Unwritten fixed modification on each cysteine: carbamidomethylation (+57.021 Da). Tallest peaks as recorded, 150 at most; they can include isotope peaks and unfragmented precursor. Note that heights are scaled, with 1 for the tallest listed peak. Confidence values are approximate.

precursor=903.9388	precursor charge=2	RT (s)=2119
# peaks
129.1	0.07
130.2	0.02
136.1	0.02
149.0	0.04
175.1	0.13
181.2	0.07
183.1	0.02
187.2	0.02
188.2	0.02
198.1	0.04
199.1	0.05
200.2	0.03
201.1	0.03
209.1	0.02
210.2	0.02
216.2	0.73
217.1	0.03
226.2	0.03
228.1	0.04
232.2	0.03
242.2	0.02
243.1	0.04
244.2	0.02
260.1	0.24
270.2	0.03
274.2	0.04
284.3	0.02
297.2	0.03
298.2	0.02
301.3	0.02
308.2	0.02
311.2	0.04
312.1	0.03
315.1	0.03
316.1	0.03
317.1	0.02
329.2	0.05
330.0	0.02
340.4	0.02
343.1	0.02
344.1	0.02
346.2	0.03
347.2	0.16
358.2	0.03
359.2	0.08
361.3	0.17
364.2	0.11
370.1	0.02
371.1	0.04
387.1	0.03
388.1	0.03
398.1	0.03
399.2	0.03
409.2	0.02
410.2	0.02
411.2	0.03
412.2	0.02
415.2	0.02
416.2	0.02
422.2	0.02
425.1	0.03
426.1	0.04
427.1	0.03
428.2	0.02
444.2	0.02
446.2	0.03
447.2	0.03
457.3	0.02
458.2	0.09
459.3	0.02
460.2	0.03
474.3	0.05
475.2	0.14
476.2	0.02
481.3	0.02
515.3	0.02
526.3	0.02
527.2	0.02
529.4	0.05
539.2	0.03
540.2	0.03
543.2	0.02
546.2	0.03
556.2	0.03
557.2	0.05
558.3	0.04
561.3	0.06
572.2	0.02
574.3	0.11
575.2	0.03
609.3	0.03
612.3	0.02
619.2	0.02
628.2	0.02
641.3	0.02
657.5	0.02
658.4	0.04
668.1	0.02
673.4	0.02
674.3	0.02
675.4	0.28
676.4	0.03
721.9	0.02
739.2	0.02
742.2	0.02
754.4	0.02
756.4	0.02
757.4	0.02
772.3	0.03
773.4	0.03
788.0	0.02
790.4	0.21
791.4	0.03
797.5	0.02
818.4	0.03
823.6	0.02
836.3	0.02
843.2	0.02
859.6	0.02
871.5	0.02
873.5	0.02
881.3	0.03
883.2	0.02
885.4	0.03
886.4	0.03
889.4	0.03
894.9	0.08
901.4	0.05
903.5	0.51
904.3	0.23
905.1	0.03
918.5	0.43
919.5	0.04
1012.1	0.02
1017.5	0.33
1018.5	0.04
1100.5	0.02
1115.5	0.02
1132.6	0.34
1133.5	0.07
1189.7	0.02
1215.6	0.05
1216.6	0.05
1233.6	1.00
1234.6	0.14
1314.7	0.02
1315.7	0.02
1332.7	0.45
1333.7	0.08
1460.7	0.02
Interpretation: SQMQVTDVQDNSISVR
Match probability: 0.99
Also possible: n/a
Chemical formula: C72H123N23O29S | Monoisotopic mass: 1805.8578 Da | Error: +2.9 ppm | Share of listed intensity explained: 58% | Backbone bonds with an ion: 12 of 15 | Neutral mass: 1805.863 Da | Termini: one end was not made by the enzyme | Residues whose order the peaks leave open: S1-Q2, Q9-N11
Matched peaks:
ion	m/z
y(1)	175.1
b(2)-H2O	198.1
b(2)-NH3	199.1
b(2)	216.2
y(2)	274.2
b(3)-H2O	329.2
b(3)	347.2
y(3)	361.3
a(4)	447.2
b(4)-NH3	458.2
b(4)-NH3 isotope	459.3
y(4)	474.3
b(4)	475.2
b(4) isotope	476.2
a(5)	546.2
b(5)-H2O	556.2
b(5)-NH3	557.2
y(5)	561.3
b(5)	574.3
b(5) isotope	575.2
y(6) or b(6)	675.4
b(7)-H2O	772.3
b(7) or y(7)	790.4
b(8)	889.4
p-H2O++	894.9
y(8)	918.5
y(8) isotope	919.5
y(9)	1017.5
y(9) isotope	1018.5
y(10)	1132.6
y(10) isotope	1133.5
y(11)-H2O	1215.6
y(11)	1233.6
y(11) isotope	1234.6
y(12)-H2O	1314.7
y(12)	1332.7
y(13)	1460.7

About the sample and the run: The biological material was derived from Sus scrofa domesticus. The sample: strain: Duroc; material: seminal plasma extracellular vesicles; method: nano-LC C18, Orbitrap Fusion Lumos, positive mode, data-dependent acquisition. Peptides were generated by digestion with trypsin. Peptide fragmentation: HCD. Fragment tolerance: 0.5 m/z.